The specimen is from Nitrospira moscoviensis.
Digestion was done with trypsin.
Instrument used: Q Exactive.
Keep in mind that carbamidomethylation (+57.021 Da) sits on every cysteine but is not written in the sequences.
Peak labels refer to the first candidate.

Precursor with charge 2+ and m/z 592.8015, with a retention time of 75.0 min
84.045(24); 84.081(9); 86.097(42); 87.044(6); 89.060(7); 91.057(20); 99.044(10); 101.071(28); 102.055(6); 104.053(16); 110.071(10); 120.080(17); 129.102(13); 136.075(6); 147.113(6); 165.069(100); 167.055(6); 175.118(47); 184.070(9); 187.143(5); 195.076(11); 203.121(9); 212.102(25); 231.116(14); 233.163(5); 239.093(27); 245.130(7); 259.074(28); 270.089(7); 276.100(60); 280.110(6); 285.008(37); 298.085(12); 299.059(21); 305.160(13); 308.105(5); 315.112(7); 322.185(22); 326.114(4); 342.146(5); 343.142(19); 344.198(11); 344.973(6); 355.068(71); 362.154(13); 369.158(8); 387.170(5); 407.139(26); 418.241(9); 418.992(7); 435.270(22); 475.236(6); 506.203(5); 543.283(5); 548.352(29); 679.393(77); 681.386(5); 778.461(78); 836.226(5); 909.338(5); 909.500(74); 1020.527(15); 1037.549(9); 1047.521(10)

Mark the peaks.
y1 175.118
y2 322.185
y3 435.270
y4 548.352
y5 679.393
y6 778.461
y7 909.500
y8 1037.549
b2 276.100
b3 407.139
b4 506.203
y2-NH3 305.160
y3-NH3 418.241
y8-NH3 1020.527
b2-CH4SO 212.102
b2-NH3 259.074
b3-CH4SO 343.142
internal-MV-CO 203.121
internal-MV 231.116
internal-ML 245.130
internal-VML 344.198
internal-MVM 362.154
internal-MVML 475.236
imm. Q-NH3 84.045
imm. L/I 86.097
imm. Q 101.071
imm. M 104.053
imm. F 120.080

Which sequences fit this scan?
- M(ox)QMVMLIFR (very high, 99%)

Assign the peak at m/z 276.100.
m/z 276.100 = b2; the first 2 residues (MQ), charge 1+.

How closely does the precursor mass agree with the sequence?
By calculation the m/z is 592.8031, which means an error of -2.6 ppm.

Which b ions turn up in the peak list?
b2, b3 and b4.